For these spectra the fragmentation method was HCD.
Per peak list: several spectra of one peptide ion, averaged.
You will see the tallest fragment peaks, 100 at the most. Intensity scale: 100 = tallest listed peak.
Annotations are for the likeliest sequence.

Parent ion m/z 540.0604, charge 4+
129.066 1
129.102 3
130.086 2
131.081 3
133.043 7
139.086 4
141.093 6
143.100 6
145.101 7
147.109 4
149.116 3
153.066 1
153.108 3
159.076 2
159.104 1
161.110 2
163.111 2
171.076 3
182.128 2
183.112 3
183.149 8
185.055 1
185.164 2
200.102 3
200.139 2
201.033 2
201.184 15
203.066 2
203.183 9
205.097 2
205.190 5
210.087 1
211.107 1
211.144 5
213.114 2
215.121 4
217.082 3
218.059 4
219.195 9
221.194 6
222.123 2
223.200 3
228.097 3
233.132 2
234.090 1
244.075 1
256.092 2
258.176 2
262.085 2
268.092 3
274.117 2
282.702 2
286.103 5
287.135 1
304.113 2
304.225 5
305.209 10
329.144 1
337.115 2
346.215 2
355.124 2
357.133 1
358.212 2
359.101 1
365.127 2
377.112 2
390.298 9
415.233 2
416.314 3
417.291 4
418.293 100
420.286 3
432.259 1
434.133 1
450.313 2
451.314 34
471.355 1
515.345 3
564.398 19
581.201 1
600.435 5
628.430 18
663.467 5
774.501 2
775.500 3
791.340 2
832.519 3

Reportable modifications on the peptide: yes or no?
Yes, it has an iTRAQ 8-plex tag on the N-terminus, carbamidomethylation on C6 and an iTRAQ 8-plex tag on K14.

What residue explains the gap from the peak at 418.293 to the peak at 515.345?
The peaks are 97.052 apart, matching proline (P) with residue mass 97.053.

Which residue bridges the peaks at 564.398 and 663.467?
Spacing 99.069 -> valine (V), residue mass 99.068.

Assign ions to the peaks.
451.314 y1, 564.398 y2, 282.702 y2 2+, 663.467 y3, 418.293 b1, 515.345 b2, 628.430 b3, 775.500 b4, 832.519 b5, 774.501 y4-NH3, 390.298 a1, 600.435 a3, 131.081 internal SA-CO, 159.076 internal SA, 183.149 internal PL-CO, 185.055 internal DS-H2O, 200.102 internal AQ, 203.066 internal DS, 205.097 internal FG, 211.144 internal PL, 217.082 internal TD, 218.059 internal GC(cam), 234.090 internal C(cam)T-CO, 244.075 internal C(cam)T-H2O, 262.085 internal C(cam)T, 286.103 internal TDS-H2O, 287.135 internal SAQ, 304.113 internal TDS, 358.212 internal PLF, 359.101 internal C(cam)TD-H2O, 365.127 internal FGC(cam), 377.112 internal C(cam)TD, 415.233 internal PLFG, 434.133 internal GC(cam)TD, 133.043 Imm-C(cam), 305.209 whole tag

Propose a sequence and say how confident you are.
(itraq8)-LPLFGC(cam)TDSAQVLK(itraq8)
Confidence in the match: 0.99

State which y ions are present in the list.
y1, y2 and y3.

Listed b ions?
b1, b2, b3, b4 and b5.

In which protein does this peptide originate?
Ribulose bisphosphate carboxylase small subunit 2B, chloroplastic (RBCS-2B, P10797), residues 127 to 140; number of other genes with the same peptide: 3.

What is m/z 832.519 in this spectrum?
mz=832.519; ion=b5; description=the first 5 residues (LPLFG), charge 1+